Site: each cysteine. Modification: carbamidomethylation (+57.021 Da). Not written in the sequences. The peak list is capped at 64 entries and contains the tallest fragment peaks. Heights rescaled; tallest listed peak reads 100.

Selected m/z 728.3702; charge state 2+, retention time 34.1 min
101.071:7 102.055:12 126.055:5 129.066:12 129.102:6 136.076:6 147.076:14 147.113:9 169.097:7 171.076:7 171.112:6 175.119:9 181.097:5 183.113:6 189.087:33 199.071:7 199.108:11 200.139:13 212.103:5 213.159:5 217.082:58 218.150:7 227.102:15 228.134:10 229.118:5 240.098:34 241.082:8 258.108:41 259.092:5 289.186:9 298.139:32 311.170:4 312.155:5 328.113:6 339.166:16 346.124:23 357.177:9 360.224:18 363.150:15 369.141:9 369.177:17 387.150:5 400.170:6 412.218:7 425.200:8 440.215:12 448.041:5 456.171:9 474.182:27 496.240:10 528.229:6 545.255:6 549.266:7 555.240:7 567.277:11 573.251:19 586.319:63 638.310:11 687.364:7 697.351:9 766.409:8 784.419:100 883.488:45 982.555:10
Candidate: SEEQVVPTPEAAAK
Match confidence: very strong, 99%
PTMs: none; Formula: C62H102N16O24; Calculated monoisotopic mass: 1454.7253 Da; Explained intensity: 83%; Bond coverage: 11 of 13; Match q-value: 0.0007; From protein: DUF2996 domain-containing protein (Synpcc7942_1908, Q31LY1); Residues: 2-15; Protein's organism: Synechococcus elongatus; Precursor neutral mass: 1454.726 Da; Order not fixed by the main ion series: S1-E2, P9-E10
Interpreted peaks:
- 101.071: imm(Q)
- 102.055: imm(E)
- 129.102: y1-H2O
- 147.113: y1
- 171.112: internal PT-CO
- 181.097: internal PT-H2O
- 189.087: a2
- 199.071: b2-H2O
- 199.108: internal PT
- 200.139: y2-H2O
- 217.082: b2
- 218.150: y2
- 227.102: internal PE
- 228.134: internal QV
- 240.098: internal EQ-H2O
- 241.082: internal EE-H2O
- 258.108: internal EQ
- 259.092: internal EE
- 289.186: y3
- 298.139: internal PEA
- 328.113: b3-H2O
- 339.166: internal EQV-H2O
- 346.124: b3
- 357.177: internal EQV
- 360.224: y4
- 369.141: internal EEQ-H2O
- 369.177: internal PEAA
- 387.150: internal EEQ
- 425.200: internal PTPE
- 440.215: internal PEAAA
- 456.171: b4-H2O
- 474.182: b4
- 496.240: internal PTPEA
- 545.255: a5
- 555.240: b5-H2O
- 567.277: internal PTPEAA
- 573.251: b5
- 586.319: y6
- 687.364: y7
- 766.409: y8-H2O
- 784.419: y8
- 883.488: y9
- 982.555: y10

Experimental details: The sample under study is from Synechococcus elongatus PCC 7942 = FACHB-805. The sample: strain: PCC 7942; material: isolated thylakoid membranes; genotype: wild type; medium: BG11; treatment: growth light (40 µmol photons m-2 s-1); time: 14 days. Enzyme used for proteolysis: trypsin. The peptides were measured on Q Exactive.